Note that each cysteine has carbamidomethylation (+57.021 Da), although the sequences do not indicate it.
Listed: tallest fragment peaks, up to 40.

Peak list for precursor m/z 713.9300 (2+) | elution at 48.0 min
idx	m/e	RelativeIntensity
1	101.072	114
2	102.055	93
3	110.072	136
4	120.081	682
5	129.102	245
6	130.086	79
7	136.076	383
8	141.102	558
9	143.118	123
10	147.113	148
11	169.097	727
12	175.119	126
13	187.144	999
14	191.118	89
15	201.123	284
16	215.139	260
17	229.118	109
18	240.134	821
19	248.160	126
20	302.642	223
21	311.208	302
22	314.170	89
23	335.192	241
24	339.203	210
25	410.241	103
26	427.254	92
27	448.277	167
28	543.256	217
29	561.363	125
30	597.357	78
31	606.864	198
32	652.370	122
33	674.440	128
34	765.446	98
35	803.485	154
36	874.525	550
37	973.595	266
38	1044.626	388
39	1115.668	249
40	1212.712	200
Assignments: {"y(1)": 147.113, "y(2)": 248.160, "y(3)": 335.192, "y(4)": 448.277, "y(5)": 561.363, "y(6)": 674.440, "y(7)": 803.485, "y(8)": 874.525, "y(9)": 973.595, "y(10)": 1044.626, "y(11)": 1115.668, "y(12)": 1212.712, "y(12)²⁺": 606.864, "b(2)": 215.139, "y(1)-H2O": 129.102, "y(1)-NH3": 130.086, "a(2)": 187.144, "int PA-CO": 141.102, "int PA": 169.097, "int LS": 201.123, "int PAA": 240.134, "int AEL": 314.170, "int PAAV": 339.203, "int PAAVA": 410.241, "int AELL": 427.254, "immonium E": 102.055}
Interpretation: TLPAAVAELLLSTK [very strong]
Elemental formula: C65H115N15O20; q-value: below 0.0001

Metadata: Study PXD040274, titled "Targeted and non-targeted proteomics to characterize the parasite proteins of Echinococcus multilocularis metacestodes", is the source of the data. The sample under study is from Echinococcus multilocularis. Sample details: material: metacestode vesicle tissue; method: nanoLC C18, Q Exactive, data-dependent label-free. Digested with trypsin. The technique used to fragment the peptides was HCD.